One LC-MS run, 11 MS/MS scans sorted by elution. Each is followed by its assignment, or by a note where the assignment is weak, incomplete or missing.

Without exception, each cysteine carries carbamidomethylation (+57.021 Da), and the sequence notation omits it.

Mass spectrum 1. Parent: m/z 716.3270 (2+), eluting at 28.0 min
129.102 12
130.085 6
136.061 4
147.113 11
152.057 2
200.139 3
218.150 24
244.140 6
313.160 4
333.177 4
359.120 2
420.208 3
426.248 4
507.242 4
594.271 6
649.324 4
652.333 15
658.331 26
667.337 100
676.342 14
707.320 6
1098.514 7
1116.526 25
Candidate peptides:
1. RSS[+79.9663]LNSISSSDAK: 80%
2. RS[+79.9663]SLNSISSSDAK: 10%
3. RSSLNS[+79.9663]ISSSDAK: 5%
The site of the modification is ambiguous.
Source protein: Dual specificity calcium/calmodulin-dependent 3',5'-cyclic nucleotide phosphodiesterase 1C (PDE1C, Q14123)
Protein positions: 467-479
Fragment annotation for the leading candidate: p-H3PO4++ at 667.34, b11-H3PO4 at 1116.53, y2 at 218.15, y1-H2O at 129.10, y1 at 147.11, y6 at 594.27, p-H2O++ at 707.32, y1-NH3 at 130.09, b2 at 244.14, b3-H3PO4 at 313.16, y3 at 333.18, y5 at 507.24, b4-H3PO4 at 426.25, y2-H2O at 200.14, y4 at 420.21

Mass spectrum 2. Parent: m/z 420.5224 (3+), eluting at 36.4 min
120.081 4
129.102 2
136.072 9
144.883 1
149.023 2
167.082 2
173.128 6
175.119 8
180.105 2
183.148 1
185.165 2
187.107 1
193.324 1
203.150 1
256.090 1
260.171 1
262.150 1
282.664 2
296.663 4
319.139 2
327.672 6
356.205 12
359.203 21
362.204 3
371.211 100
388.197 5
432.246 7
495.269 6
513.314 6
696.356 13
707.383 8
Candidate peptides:
1. S[+79.9663]LSRS[+79.9663]PLPSR: 50%
2. SLS[+79.9663]RS[+79.9663]PLPSR: 30%
3. S[+79.9663]LS[+79.9663]RSPLPSR: 10%
The site of the modification is ambiguous.
Source protein: Cyclin-dependent kinase 12 (CDK12, Q9NYV4)
Protein positions: 341-350
Fragment annotation for the leading candidate: y3 at 359.20, y1 at 175.12, y3++ at 180.11, y2 at 262.15

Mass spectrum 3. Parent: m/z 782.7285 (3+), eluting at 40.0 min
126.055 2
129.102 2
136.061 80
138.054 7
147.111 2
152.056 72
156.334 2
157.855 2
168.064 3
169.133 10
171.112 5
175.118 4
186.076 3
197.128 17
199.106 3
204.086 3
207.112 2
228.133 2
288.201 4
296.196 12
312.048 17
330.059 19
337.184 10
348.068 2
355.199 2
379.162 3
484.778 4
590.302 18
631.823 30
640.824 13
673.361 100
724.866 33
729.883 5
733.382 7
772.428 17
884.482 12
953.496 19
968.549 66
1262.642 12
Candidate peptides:
1. RKELEEVS[+79.9663]PETPVVPATTQR: 85%
PTMs: phosphorylation on S8
Molecular formula: C97H165N28O37P
Source protein: Plectin (PLEC, Q15149)
Protein positions: 142-161
Fragment annotation: y6 at 673.36, y9 at 968.55, b8-H3PO4 at 953.50, b10-H3PO4++ at 590.30, y7 at 772.43, PV internal at 197.13, b11-H3PO4++ at 640.82, PVV internal at 296.20, b7 at 884.48, y6++ at 337.18, PV-CO internal at 169.13, TP-CO internal at 171.11, y9++ at 484.78, y1 at 175.12, TP internal at 199.11

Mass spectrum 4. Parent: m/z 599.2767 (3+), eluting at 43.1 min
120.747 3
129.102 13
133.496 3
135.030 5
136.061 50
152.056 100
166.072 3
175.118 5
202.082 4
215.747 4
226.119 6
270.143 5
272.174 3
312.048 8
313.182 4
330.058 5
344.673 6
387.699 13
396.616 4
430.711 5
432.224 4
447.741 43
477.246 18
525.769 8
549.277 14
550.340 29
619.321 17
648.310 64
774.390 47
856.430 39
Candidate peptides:
1. KPS[+79.9663]VGVPPPAS[+79.9663]PSYPR: 90%
PTMs: phosphorylation on S3 and phosphorylation on S11
Molecular formula: C75H120N20O27P2
Source protein: NHS-like protein 3 (NHSL3, Q9P206)
Protein positions: 969-984
Fragment annotation: b6 at 648.31, y8-H3PO4 at 856.43, b6-H3PO4 at 550.34, y9-H3PO4++ at 477.25, y5 at 619.32, y10-H3PO4++ at 525.77, y6-H3PO4++ at 344.67, y1 at 175.12, y2 at 272.17

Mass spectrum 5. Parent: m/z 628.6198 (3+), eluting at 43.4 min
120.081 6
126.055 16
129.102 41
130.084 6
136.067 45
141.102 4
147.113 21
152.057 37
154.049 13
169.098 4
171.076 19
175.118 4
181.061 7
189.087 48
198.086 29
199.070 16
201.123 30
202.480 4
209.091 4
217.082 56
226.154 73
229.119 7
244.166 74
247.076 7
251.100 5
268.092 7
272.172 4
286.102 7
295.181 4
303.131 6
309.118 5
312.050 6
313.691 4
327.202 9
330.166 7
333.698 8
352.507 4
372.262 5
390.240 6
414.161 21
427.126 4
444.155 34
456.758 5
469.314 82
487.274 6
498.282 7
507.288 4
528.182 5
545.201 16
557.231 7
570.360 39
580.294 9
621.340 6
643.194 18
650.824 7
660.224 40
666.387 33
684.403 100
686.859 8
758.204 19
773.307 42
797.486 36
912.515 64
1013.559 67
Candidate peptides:
1. SES[+79.9663]QMDITDINTPKPK: 65%
2. S[+79.9663]ESQMDITDINTPKPK: 30%
The site of the modification is ambiguous.
Source protein: Neprilysin (MME, P08473)
Protein positions: 4-19
Fragment annotation for the leading candidate: y6 at 684.40, y4 at 469.31, y2 at 244.17, y2-H2O at 226.15, y9 at 1013.56, y8 at 912.52, b2 at 217.08, a2 at 189.09, b7-H3PO4 at 773.31, y1-H2O at 129.10, b6-H3PO4 at 660.22, y5 at 570.36, y7 at 797.49, y6-H2O at 666.39, DI-CO internal at 201.12, y1 at 147.11, b4-H3PO4 at 414.16, b6 at 758.20, b5-H3PO4 at 545.20, b2-H2O at 199.07, TPK internal at 327.20, y6-H2O++ at 333.70, y12++ at 686.86, DIT internal at 330.17, MD internal at 247.08, b3-H3PO4 at 286.10, DI internal at 229.12, y9-H2O++ at 498.28, y11++ at 621.34, y7-H2O++ at 390.24, y8++ at 456.76, y3 at 372.26, y9++ at 507.29

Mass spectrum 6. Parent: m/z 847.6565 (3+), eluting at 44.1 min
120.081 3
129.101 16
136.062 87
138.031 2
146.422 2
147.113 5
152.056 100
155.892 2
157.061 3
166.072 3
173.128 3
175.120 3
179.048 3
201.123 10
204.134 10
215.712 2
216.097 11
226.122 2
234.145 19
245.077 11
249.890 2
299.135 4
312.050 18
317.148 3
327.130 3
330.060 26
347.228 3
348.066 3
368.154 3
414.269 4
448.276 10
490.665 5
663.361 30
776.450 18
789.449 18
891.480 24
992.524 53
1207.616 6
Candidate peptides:
1. DS[+79.9663]HSSEEDEAS[+79.9663]SQTDLSQTISK: 15%
2. DSHS[+79.9663]SEEDEAS[+79.9663]SQTDLSQTISK: 15%
3. DSHSS[+79.9663]EEDEAS[+79.9663]SQTDLSQTISK: 15%
4. DS[+79.9663]HSS[+79.9663]EEDEASSQTDLSQTISK: 15%
The site of the modification is ambiguous.
Fragment annotation for the leading candidate: y9 at 992.52, y6 at 663.36, y8 at 891.48, y2 at 234.15, y7 at 776.45, y1-H2O at 129.10, y4 at 448.28, y11 at 1207.62, y1 at 147.11, SQT-H2O internal at 299.14, y3 at 347.23, SQT internal at 317.15

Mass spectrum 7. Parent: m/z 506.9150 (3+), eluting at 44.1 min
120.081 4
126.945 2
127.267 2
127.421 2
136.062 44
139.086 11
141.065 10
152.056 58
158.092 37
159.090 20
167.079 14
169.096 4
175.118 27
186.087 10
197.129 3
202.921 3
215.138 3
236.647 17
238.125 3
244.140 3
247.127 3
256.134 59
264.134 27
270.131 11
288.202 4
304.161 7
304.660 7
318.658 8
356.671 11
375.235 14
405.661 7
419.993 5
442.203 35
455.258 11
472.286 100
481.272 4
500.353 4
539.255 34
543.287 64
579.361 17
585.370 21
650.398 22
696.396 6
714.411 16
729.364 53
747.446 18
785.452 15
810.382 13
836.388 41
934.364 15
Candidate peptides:
1. RSES[+79.9663]PPAELPSLR: 98%
PTMs: phosphorylation on S4
Molecular formula: C61H104N19O24P
Source protein: E3 ubiquitin-protein ligase TRIP12 (TRIP12, Q14669)
Protein positions: 309-321
Fragment annotation: y4 at 472.29, b8-H3PO4 at 836.39, y1-NH3 at 158.09, b4-H3PO4 at 442.20, b5-H3PO4 at 539.26, y1 at 175.12, y5 at 585.37, y4++ at 236.65, y6 at 714.41, b8 at 934.36, y7 at 785.45, y3 at 375.24, b5-H3PO4++ at 270.13, y4-NH3 at 455.26, b6-H3PO4++ at 318.66, y6-H2O at 696.40, y2 at 288.20, y9-H2O++ at 481.27, PA internal at 169.10, b2 at 244.14

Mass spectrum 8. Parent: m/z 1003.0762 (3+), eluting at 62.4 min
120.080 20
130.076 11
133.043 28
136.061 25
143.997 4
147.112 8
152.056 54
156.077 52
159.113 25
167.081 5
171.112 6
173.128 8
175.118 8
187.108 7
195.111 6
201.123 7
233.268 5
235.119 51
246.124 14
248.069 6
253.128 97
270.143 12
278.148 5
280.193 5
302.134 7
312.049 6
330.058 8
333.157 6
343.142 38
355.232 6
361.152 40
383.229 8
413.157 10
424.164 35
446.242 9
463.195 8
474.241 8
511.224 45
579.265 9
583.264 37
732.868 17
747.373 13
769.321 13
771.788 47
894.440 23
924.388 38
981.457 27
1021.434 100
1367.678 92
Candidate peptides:
1. LSCLFAGPHS[+79.9663]TLTPPCS[+79.9663]PPEDGLCPH: 35%
2. LSCLFAGPHSTLT[+79.9663]PPCS[+79.9663]PPEDGLCPH: 25%
3. LSCLFAGPHST[+79.9663]LTPPCS[+79.9663]PPEDGLCPH: 25%
The site of the modification is ambiguous.
Source protein: Sorting nexin-8 (SNX8, Q9Y5X2)
Protein positions: 440-465
Fragment annotation for the leading candidate: y9 at 1021.43, y2 at 253.13, b13-H3PO4 at 1367.68, y1 at 156.08, y2-H2O at 235.12, y13++ at 771.79, y9++ at 511.22, b3 at 361.15, y8 at 924.39, b3-H2O at 343.14, y5 at 583.26, imm C(cam) at 133.04, imm F at 120.08, b14-H3PO4++ at 732.87, y3 at 413.16, a4 at 446.24, b4 at 474.24, a2 at 173.13, b2 at 201.12, SC internal at 248.07, a3 at 333.16, PP internal at 195.11, GL internal at 171.11

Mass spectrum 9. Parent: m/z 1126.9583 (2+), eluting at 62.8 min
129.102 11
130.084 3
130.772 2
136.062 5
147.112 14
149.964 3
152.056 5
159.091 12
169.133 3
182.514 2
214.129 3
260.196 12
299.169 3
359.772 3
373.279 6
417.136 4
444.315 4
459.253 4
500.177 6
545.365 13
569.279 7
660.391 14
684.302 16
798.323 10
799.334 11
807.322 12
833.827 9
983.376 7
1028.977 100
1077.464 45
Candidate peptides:
1. RGTGQS[+79.9663]DDS[+79.9663]DIWDDTALIK: 70%
2. RGT[+79.9663]GQSDDS[+79.9663]DIWDDTALIK: 25%
The site of the modification is ambiguous.
Source protein: Survival motor neuron protein (SMN1, Q16637)
Protein positions: 23-41
Fragment annotation for the leading candidate: b7-H3PO4 at 684.30, y1 at 147.11, y6 at 660.39, y5 at 545.37, y2 at 260.20, imm W at 159.09, b8-H3PO4 at 799.33, y1-H2O at 129.10, b6-H3PO4 at 569.28, y3 at 373.28, y4 at 444.32, WDD internal at 417.14, y1-NH3 at 130.08, b2 at 214.13

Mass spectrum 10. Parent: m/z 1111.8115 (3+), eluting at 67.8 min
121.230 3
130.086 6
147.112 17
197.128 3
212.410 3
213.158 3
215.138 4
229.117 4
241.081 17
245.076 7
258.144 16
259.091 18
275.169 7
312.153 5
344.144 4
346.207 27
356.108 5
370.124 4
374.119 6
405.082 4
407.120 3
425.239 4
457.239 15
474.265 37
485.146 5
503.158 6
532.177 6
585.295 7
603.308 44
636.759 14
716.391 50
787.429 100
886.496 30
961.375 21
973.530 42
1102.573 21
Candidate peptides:
1. GSNS[+79.9663]GM[+15.9949]DSNIDLTIVEDEEEESVALEQAQK: 35%
2. GS[+79.9663]NSGM[+15.9949]DSNIDLTIVEDEEEESVALEQAQK: 30%
3. GSNSGM[+15.9949]DS[+79.9663]NIDLTIVEDEEEESVALEQAQK: 15%
4. GSNSGM[+15.9949]DSNIDLT[+79.9663]IVEDEEEESVALEQAQK: 5%
The site of the modification is ambiguous.
Source protein: Caveolae-associated protein 2 (CAVIN2, O95810)
Protein positions: 363-392
Fragment annotation for the leading candidate: y7 at 787.43, y6 at 716.39, y5 at 603.31, y9 at 973.53, y4 at 474.27, y8 at 886.50, y3 at 346.21, y10 at 1102.57, EE internal at 259.09, EE-H2O internal at 241.08, y1 at 147.11, y2-NH3 at 258.14, y4-NH3 at 457.24, y5-H2O at 585.30, y2 at 275.17, ED internal at 245.08, EDEE internal at 503.16, EDE internal at 374.12, y1-NH3 at 130.09, b6-H3PO4 at 532.18, EDE-H2O internal at 356.11, VED internal at 344.14, ID internal at 229.12, LT internal at 215.14, GM[+15.9949]DS internal at 407.12, IV internal at 213.16, LT-H2O internal at 197.13

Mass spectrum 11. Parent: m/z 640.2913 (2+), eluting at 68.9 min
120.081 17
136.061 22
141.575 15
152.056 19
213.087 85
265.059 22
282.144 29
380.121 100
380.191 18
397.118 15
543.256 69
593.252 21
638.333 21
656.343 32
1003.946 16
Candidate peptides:
1. ELHYLPFPS[+79.9663]P: 90%
PTMs: phosphorylation on S9
Molecular formula: C59H83N12O18P
Source protein: Melanoregulin (MREG, Q8N565)
Protein positions: 205-214
Fragment annotation: y3 at 380.12, b4 at 543.26, b5 at 656.34, y3-H3PO4 at 282.14, y2-H2O at 265.06, b5-H2O at 638.33, b3 at 380.19, imm F at 120.08

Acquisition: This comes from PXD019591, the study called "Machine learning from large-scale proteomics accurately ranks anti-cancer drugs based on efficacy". The sample analysed here came from Homo sapiens. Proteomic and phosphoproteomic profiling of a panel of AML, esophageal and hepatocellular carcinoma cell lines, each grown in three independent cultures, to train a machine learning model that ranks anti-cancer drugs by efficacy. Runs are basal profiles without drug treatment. Sample conditions: material: cancer cell line. The proteins underwent trypsin digestion. Instrument: Q Exactive Plus.